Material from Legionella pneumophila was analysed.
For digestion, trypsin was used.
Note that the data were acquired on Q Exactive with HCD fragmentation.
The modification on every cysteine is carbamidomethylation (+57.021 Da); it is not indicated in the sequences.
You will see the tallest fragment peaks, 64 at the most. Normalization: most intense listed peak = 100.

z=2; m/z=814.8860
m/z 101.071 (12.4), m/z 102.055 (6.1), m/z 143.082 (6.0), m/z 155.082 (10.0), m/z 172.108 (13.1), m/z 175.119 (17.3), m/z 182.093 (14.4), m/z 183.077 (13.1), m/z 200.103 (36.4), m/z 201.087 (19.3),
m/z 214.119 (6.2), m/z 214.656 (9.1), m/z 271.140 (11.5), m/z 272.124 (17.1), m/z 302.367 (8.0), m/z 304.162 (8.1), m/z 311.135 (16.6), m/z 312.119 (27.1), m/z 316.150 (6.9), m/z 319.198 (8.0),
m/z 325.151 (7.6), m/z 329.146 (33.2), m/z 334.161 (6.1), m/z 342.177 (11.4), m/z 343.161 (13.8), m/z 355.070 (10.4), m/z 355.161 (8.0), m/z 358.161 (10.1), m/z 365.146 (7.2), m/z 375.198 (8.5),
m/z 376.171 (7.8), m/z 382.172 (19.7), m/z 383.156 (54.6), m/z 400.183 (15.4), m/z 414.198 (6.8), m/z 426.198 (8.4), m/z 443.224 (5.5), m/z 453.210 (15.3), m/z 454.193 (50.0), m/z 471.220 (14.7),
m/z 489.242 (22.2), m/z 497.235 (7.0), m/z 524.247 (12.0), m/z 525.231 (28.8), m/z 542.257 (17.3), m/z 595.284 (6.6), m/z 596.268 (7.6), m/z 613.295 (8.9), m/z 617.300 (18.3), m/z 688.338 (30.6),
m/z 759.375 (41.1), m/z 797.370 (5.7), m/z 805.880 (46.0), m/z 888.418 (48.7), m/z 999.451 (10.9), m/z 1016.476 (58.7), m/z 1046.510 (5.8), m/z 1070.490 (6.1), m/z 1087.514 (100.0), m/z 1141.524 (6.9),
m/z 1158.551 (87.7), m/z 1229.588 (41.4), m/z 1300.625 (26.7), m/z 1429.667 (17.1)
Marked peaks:
y1 +R 175.119
y2 +E 304.162
y3 +A 375.198
y4 +N 489.242
y5 +Q 617.300
y6 +A 688.338
y7 +A 759.375
y8 +Q(deam) 888.418
y9 +Q 1016.476
y10 +A 1087.514
y11 +A 1158.551
y12 +A 1229.588
y13 +A 1300.625
y14 +E 1429.667
b2 +QA 200.103
b3 +E 329.146
b4 +A 400.183
b5 +A 471.220
b6 +A 542.257
b7 +A 613.295
y9-17 999.451
y10-17 1070.490
y11-17 1141.524
b2-18 182.093
b2-17 183.077
b3-18 311.135
b3-17 312.119
b4-18 382.172
b4-17 383.156
b5-18 453.210
b5-17 454.193
b6-18 524.247
b6-17 525.231
b7-18 595.284
b7-17 596.268
a1 101.071
a2 172.108
a5 443.224
precursor-18^2 805.880
internal AA 143.082
internal AE 201.087
internal AAA 214.119
internal AAQ 271.140
internal AEA 272.124
internal AAAQ 342.177
internal AEAA 343.161
immonium E 102.055
Likeliest peptide: QAEAAAAQQ(deam)AAQNAER 99%
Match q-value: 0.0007
Stretches of unproven order: Q1-A2